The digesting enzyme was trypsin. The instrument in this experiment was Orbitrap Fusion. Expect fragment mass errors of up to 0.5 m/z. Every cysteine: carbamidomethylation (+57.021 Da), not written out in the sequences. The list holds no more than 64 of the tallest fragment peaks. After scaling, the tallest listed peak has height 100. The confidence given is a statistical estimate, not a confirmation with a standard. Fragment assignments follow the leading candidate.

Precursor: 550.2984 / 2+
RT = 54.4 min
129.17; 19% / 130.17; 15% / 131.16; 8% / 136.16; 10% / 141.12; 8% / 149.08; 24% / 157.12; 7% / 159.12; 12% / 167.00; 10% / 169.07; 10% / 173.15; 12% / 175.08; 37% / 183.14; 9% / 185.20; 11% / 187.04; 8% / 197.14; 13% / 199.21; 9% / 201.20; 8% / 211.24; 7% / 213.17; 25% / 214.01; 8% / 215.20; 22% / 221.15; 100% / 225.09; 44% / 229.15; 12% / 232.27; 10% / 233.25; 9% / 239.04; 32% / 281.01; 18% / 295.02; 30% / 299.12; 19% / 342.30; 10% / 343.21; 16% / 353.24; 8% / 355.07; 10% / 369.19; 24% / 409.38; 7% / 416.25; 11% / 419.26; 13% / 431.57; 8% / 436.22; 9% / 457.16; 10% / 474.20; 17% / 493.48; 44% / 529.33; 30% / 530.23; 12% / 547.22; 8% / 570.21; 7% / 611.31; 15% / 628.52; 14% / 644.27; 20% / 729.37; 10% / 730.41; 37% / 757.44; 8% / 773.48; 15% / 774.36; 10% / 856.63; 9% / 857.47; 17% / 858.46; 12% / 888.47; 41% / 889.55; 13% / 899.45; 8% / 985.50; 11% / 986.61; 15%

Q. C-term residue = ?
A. That is arginine (R).

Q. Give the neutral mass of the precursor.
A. First m/z − 1.00728, then × 2: 1098.582 Da.

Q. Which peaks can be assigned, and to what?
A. 175.08 = y1 +R, 343.21 = y3 +PA, 529.33 = y4 +W, 729.37 = y6 +TV, 857.47 = y8 +GA, 757.44 = b7, 157.12 = y1-H2O, 229.15 = y2-NH3, 611.31 = y5-NH3, 225.09 = b2-H2O, 353.24 = b4-H2O, 215.20 = a2, 159.12 = Imm-W, 530.23 = y4 isotope

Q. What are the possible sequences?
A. ELGATVWPAR
How sure: 0.95